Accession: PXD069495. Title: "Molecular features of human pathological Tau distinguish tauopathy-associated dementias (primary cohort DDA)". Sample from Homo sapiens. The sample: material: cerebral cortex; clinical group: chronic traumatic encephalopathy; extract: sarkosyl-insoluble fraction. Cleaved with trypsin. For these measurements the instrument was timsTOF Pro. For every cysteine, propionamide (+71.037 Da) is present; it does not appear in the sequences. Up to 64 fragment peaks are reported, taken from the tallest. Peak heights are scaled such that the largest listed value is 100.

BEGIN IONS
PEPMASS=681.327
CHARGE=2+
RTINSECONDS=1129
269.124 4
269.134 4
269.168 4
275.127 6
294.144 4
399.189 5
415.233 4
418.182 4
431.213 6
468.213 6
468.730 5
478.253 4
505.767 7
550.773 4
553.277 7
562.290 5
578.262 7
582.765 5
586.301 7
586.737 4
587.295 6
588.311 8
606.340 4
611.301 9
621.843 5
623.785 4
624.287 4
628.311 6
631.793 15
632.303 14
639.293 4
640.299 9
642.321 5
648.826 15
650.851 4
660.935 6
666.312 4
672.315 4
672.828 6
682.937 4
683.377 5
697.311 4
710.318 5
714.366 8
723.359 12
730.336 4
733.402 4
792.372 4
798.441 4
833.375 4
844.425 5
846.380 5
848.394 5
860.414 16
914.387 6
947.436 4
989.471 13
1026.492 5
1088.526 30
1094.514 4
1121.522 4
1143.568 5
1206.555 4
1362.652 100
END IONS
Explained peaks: 586.30 y4 | 723.36 y5 +H | 860.41 y6 +H | 989.47 y7 +E | 1088.53 y8 +V | 631.79 y9²⁺ +C | 639.29 b5 | 611.30 a5 | 672.32 prec-H2O²⁺
Sequence: VCVEHHTFYR
Estimated confidence: 99%
PTMs: only the fixed ones; Chemical formula: C61H88N18O16S; Monoisotopic mass: 1360.6346 Da; Share of listed intensity explained: 22%; Bonds covered: 6 of 9; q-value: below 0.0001; Precursor neutral mass: 1360.639 Da